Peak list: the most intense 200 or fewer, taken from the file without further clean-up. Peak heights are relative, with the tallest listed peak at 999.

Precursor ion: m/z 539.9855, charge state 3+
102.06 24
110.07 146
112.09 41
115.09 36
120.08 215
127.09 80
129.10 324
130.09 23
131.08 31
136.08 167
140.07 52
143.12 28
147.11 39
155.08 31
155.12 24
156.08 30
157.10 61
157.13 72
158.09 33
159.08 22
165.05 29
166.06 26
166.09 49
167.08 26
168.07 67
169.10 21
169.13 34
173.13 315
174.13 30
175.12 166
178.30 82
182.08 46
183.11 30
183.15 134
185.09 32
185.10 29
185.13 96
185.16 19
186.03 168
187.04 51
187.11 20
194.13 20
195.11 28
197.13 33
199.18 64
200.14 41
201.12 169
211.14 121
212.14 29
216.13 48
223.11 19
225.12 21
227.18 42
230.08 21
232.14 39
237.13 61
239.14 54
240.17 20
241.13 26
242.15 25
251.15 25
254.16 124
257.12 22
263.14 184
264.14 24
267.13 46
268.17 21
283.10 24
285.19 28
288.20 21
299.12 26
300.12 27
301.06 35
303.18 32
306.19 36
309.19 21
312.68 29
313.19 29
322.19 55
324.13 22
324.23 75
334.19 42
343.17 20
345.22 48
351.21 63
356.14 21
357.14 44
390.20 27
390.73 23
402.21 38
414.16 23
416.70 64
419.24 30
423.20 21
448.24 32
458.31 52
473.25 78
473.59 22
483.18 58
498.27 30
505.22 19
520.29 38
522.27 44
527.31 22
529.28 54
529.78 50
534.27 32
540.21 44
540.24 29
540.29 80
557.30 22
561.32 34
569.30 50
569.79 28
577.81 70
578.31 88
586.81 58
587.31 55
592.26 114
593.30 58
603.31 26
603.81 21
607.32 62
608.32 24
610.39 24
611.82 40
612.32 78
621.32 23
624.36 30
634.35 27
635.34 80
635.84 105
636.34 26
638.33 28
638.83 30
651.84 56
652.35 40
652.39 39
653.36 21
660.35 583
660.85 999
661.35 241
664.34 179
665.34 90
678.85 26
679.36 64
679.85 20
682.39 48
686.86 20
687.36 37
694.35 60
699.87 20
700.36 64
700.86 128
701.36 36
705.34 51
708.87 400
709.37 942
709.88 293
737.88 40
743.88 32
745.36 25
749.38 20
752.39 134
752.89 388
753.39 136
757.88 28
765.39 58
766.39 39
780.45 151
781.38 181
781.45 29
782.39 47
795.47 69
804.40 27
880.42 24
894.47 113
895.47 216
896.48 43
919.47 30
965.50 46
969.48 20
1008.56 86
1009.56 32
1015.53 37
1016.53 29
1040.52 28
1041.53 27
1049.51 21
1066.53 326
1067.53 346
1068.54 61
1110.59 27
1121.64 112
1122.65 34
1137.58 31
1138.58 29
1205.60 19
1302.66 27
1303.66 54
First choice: SAKPILIDGAGHLLGR
How sure: probable
Modifications: none
Calculated monoisotopic mass: 1616.9362 Da
Bonds covered: 10 of 15
Species: Scylla paramamosain
Precursor neutral mass: 1616.935 Da
Order taken from the database: S1-A2, K3-I5, G9-A10, G11-H12
Ion assignments: 175.12 y1; 232.14 y2; 345.22 y3; 458.31 y4; 652.39 y6; 780.45 y8; 390.73 y8++; 895.47 y9; 448.24 y9++; 1008.56 y10; 1121.64 y11; 561.32 y11++; 159.08 b2; 610.39 b6; 158.09 y1-NH3; 131.08 a2; 110.07 immonium H; 112.09 immonium R-NH3; 781.45 y8 isotope; 896.48 y9 isotope; 1009.56 y10 isotope; 1122.65 y11 isotope

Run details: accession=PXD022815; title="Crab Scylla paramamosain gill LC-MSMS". Source species: Scylla paramamosain. Digest: trypsin. The instrument was Orbitrap Fusion Lumos, and the fragmentation method was HCD.